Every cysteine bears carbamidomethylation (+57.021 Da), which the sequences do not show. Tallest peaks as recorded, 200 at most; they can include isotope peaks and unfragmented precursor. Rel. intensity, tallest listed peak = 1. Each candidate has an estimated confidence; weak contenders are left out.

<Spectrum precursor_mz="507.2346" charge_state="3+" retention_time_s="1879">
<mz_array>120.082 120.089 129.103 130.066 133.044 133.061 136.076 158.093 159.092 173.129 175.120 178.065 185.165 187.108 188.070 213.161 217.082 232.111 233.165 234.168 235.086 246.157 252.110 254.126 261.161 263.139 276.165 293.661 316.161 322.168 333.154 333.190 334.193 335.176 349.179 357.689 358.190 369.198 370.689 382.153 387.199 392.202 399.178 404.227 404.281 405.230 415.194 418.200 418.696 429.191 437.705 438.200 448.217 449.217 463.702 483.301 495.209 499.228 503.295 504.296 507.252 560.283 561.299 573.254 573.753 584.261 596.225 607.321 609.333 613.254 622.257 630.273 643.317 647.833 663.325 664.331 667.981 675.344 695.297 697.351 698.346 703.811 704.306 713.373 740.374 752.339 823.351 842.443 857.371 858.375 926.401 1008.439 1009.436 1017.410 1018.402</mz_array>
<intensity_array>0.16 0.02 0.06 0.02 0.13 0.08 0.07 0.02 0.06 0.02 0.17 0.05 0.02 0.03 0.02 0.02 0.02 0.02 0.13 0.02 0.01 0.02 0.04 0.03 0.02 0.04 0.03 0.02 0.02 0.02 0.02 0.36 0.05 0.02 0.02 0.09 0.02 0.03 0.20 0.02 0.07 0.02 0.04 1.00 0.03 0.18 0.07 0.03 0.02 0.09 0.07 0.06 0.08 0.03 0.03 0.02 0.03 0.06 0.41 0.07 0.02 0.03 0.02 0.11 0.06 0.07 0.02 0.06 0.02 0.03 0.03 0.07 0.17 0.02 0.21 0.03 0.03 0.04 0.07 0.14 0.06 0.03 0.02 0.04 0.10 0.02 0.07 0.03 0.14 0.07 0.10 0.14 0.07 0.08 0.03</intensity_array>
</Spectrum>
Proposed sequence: LFNHGQCCVAGTR [high, 99%]
PTMs: only the fixed ones
Elemental formula: C62H98N22O19S2
Share of listed intensity explained: 63%
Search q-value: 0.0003
Neutral mass: 1518.682 Da
Termini: one end was not made by the enzyme
Ion assignments: 120.08 [Imm-F] | 133.04 [Imm-C(cam)] | 158.09 [y1-NH3] | 175.12 [y1] | 233.17 [a2] | 234.17 [a2 13C] | 252.11 [internal NH] | 261.16 [b2] | 276.17 [y2] | 316.16 [y3-NH3] | 333.19 [y3] | 334.19 [y3 13C] | 349.18 [b6 2+] | 387.20 [y4-NH3] | 399.18 [internal FNH] | 404.23 [y4] | 405.23 [y4 13C] | 429.19 [b7 2+] | 503.30 [y5] | 504.30 [y5 13C] | 573.25 [y10 2+] | 573.75 [y10 2+ 13C] | 630.27 [y11 2+] | 663.33 [y6] | 664.33 [y6 13C] | 695.30 [y12-NH3 2+] | 697.35 [b6] | 703.81 [y12 2+] | 704.31 [y12 2+ 13C] | 823.35 [y7] | 857.37 [b7] | 858.38 [b7 13C] | 1008.44 [y9] | 1009.44 [y9 13C] | 1017.41 [b8]

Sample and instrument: Digested with trypsin. Data were collected with HCD fragmentation on Q Exactive.